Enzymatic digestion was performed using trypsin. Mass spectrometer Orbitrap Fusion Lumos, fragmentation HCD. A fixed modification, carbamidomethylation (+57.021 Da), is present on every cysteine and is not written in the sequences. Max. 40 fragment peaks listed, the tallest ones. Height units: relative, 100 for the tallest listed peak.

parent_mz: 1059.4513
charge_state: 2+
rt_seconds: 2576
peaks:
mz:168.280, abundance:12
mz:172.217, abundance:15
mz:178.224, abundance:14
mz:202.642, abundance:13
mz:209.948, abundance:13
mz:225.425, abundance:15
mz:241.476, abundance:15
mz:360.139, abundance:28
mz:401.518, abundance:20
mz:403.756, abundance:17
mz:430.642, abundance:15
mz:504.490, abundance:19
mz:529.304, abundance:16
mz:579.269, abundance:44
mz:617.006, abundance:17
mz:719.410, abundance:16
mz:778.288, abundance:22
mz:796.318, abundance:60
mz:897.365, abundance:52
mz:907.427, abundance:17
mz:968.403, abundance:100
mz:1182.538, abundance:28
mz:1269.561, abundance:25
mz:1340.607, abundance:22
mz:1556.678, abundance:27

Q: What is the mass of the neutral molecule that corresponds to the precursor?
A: Applying (m/z − 1.00728) × 2 yields 2116.888 Da.

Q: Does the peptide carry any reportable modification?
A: No modifications to list.

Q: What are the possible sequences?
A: TEEAMDTASTIATGCPFCR
Posterior probability: 99%

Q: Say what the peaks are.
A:
579.27,y4
796.32,y6
897.37,y7
968.40,y8
1182.54,y10
1269.56,y11
1340.61,y12
1556.68,y14
360.14,b3
778.29,b7

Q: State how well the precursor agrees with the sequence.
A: theoretical_mz=1059.4505; error=+0.8 ppm.